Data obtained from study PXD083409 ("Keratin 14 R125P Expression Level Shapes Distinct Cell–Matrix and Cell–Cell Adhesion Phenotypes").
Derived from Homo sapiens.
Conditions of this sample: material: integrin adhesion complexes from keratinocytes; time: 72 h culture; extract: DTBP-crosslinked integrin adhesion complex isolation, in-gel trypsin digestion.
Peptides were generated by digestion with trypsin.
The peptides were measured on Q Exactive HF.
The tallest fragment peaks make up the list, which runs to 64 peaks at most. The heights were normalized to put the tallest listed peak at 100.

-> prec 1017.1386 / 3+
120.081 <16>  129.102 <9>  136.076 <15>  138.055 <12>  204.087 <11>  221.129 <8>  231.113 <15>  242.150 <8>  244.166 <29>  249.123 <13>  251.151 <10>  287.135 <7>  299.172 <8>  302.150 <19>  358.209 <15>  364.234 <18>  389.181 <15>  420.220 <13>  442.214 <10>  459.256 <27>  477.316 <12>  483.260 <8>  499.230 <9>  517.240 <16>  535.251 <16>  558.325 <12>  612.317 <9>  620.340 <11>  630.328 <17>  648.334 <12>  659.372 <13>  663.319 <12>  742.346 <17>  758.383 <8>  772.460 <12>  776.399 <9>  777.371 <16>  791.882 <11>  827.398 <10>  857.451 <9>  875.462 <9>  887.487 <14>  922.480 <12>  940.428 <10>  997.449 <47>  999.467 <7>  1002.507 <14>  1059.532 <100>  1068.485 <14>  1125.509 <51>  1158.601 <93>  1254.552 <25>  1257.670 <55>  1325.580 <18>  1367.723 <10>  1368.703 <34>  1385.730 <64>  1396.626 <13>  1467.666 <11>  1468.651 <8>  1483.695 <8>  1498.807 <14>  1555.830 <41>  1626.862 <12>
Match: IHLLPSM[+15.9949]NPDGYEVAAAEGAGYNGWTSGR, probability 99%
Mods: oxidation on M7
Chemical formula: C133H197N37O44S
Monoisotopic mass: 3048.4036 Da
Bonds covered: 17 of 28
Protein match: Carboxypeptidase Z (CPZ, Q66K79)
Species: Homo sapiens
Precursor neutral mass: 3048.394 Da
Fragment ions: imm. Y at 136.076, internal VAA at 242.150, b2 at 251.151, y3-NH3 at 302.150, b3 at 364.234, y7 2+ at 389.181, y4 at 420.220, b4 at 477.316, y9 2+ at 499.230, y6 at 663.319, b13 2+ at 742.346, y7 at 777.371, b14 2+ at 791.882, b15 2+ at 827.398, b8 at 922.480, y8 at 940.428, y9 at 997.449, b9-NH3 at 1002.507, y10 at 1068.485, y11 at 1125.509, y12 at 1254.552, y13 at 1325.580, y14 at 1396.626, y15 at 1467.666, y28 2+ at 1468.651, b13 at 1483.695